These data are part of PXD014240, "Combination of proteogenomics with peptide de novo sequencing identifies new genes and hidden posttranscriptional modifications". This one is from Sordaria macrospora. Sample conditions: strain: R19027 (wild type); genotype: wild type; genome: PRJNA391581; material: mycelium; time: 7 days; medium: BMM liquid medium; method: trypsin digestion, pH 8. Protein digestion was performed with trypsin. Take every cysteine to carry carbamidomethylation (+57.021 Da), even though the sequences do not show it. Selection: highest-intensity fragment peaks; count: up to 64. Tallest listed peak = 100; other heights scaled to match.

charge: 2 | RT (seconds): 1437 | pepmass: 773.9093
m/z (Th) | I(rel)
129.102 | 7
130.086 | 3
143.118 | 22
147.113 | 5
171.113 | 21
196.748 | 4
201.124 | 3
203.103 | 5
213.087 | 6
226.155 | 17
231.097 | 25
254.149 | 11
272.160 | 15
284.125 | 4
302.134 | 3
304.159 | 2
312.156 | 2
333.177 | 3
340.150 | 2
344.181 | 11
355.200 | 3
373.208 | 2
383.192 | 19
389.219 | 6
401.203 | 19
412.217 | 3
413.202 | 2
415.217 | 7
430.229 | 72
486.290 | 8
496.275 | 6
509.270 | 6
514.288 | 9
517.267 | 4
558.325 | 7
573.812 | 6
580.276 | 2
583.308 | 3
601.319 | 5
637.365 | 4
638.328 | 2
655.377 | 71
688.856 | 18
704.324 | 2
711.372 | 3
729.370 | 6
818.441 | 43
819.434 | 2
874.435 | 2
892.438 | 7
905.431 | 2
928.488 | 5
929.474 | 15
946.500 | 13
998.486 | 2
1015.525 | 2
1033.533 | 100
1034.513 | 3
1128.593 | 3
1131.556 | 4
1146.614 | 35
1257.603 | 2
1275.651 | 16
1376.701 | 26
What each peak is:
y1: 147.113
y3: 333.177
y4: 430.229
y5: 558.325
y6: 655.377
y7: 818.441
y8: 946.500
y9: 1033.533
y9^2: 517.267
y10: 1146.614
y10^2: 573.812
y11: 1275.651
y11^2: 638.328
y12: 1376.701
y12^2: 688.856
b2: 171.113
b3: 272.160
b4: 401.203
b5: 514.288
b6: 601.319
b7: 729.370
b8: 892.438
y1-18: 129.102
y1-17: 130.086
y4-18: 412.217
y4-17: 413.202
y6-18: 637.365
y8-18: 928.488
y8-17: 929.474
y9-18: 1015.525
y10-18: 1128.593
b3-18: 254.149
b4-18: 383.192
b5-18: 496.275
b6-18: 583.308
b7-18: 711.372
b8-18: 874.435
a2: 143.118
a4: 373.208
a5: 486.290
internal VT: 201.124
internal TE-28: 203.103
internal TE-18: 213.087
internal PK: 226.155
internal TE: 231.097
internal PGE: 284.125
internal TEL: 344.181
internal YPK: 389.219
internal PKPGE: 509.270
ID: AVTELSQYPKPGEK (confidence 0.99)
Formula: C69H111N17O23
Precursor mass error: +0.1 ppm
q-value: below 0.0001
From protein: Presequence protease, mitochondrial (SMACR_03968, A0A8S9A362)
Species: Sordaria macrospora
Residues whose order the peaks leave open: A1-V2, G12-E13